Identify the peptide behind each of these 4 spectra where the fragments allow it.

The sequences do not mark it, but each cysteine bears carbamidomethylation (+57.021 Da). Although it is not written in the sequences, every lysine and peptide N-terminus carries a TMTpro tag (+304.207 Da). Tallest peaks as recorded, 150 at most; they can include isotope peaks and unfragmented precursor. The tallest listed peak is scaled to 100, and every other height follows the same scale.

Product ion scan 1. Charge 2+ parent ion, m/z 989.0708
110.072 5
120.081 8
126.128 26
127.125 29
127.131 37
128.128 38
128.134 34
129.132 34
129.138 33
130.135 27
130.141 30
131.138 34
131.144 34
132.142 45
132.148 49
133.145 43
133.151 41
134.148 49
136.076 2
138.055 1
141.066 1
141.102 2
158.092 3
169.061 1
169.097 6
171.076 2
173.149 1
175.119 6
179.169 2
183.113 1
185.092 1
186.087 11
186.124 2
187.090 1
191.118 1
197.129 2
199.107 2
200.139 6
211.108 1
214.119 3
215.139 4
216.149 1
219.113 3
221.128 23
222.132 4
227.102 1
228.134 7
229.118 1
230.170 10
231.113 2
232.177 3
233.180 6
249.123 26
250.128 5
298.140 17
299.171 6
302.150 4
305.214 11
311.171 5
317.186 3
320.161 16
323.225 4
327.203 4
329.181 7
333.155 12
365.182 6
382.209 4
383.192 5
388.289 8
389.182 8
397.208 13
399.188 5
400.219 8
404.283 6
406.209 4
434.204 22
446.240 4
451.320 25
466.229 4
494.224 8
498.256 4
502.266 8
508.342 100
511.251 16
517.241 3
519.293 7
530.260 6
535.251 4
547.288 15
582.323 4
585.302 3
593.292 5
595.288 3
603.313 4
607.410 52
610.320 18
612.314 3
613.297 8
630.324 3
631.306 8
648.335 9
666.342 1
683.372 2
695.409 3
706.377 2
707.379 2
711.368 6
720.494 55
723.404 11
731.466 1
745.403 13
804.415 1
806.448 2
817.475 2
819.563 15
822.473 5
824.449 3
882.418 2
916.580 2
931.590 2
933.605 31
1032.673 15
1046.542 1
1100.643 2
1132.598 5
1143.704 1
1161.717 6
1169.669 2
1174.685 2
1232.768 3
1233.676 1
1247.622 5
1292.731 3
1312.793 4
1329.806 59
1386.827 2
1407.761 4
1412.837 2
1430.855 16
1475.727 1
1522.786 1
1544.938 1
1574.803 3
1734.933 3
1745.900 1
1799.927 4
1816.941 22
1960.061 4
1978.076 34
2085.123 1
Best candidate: unidentified

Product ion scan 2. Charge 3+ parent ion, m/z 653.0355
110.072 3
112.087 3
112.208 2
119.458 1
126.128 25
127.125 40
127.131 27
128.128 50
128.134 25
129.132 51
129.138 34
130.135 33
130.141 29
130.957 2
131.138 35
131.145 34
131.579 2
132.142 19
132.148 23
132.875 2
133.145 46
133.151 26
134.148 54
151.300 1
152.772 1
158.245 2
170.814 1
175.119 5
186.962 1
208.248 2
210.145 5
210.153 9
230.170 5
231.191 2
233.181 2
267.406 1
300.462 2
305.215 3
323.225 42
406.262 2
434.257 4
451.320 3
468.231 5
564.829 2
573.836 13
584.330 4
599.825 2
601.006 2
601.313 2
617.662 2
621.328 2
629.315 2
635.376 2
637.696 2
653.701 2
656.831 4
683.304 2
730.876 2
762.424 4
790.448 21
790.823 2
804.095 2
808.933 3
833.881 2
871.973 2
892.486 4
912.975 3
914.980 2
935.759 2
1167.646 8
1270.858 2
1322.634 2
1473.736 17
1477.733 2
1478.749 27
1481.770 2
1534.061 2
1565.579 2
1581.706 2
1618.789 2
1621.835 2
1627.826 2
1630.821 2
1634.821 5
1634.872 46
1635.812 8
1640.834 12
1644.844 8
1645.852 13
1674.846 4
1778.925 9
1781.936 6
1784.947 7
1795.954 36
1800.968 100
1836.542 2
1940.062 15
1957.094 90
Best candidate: no reliable match

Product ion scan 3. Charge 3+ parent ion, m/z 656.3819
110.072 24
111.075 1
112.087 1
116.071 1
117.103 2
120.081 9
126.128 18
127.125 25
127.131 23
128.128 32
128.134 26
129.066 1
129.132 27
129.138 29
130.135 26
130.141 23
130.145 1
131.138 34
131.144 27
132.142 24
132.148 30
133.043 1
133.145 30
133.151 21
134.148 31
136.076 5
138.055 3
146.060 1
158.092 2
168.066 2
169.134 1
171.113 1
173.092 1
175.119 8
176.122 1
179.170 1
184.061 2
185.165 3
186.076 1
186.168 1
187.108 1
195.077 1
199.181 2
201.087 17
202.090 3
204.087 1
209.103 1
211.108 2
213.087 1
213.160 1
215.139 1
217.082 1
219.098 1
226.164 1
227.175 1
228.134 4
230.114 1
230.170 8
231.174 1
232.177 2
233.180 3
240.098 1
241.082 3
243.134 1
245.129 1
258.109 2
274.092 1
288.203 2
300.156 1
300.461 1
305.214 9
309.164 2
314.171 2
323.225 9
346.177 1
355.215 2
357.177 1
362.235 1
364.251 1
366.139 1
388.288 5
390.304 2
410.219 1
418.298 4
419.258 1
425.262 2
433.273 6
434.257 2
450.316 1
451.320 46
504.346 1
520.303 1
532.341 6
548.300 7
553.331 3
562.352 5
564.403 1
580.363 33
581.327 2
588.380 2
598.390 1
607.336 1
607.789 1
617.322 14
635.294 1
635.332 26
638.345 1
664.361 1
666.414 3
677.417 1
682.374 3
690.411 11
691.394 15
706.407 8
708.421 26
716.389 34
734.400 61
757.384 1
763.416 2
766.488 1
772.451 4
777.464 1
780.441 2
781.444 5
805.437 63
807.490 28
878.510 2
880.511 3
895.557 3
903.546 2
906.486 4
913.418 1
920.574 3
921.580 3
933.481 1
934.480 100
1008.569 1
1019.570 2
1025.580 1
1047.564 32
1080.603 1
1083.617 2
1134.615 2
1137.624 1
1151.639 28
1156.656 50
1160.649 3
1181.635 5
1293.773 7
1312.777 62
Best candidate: unassigned

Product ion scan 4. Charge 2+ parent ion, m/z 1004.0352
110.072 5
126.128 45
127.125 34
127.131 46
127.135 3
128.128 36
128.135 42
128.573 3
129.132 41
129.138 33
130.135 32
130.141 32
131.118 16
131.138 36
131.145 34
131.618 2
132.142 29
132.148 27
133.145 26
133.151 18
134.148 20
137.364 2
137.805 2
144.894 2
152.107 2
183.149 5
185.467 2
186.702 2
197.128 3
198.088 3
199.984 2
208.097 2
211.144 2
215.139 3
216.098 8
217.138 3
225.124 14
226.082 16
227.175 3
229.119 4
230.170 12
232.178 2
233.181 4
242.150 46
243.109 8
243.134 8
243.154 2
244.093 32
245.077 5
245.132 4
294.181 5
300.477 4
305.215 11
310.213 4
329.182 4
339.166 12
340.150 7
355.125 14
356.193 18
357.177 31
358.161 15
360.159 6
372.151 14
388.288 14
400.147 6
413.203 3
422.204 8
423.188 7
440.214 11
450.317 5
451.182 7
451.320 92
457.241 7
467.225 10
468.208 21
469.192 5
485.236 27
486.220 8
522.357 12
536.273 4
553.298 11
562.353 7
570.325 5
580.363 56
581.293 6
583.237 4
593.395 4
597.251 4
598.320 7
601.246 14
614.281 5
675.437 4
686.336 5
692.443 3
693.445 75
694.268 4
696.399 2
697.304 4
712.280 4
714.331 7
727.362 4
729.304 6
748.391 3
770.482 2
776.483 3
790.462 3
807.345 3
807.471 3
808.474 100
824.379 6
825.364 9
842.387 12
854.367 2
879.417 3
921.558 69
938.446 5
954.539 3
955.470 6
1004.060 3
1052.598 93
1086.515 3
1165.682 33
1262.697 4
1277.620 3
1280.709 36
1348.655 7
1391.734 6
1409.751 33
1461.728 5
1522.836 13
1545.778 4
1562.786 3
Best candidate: unknown

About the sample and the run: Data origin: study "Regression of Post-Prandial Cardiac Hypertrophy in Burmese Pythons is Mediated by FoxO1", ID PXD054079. This sample is of Python bivittatus origin. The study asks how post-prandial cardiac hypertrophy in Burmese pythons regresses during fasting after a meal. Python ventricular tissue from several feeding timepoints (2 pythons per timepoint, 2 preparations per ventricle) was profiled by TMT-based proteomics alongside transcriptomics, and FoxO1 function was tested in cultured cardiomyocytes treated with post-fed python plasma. Protease: trypsin. Data acquired on Q Exactive HF-X. Where isotope peaks gave a fragment's charge, it was converted to its singly charged m/z.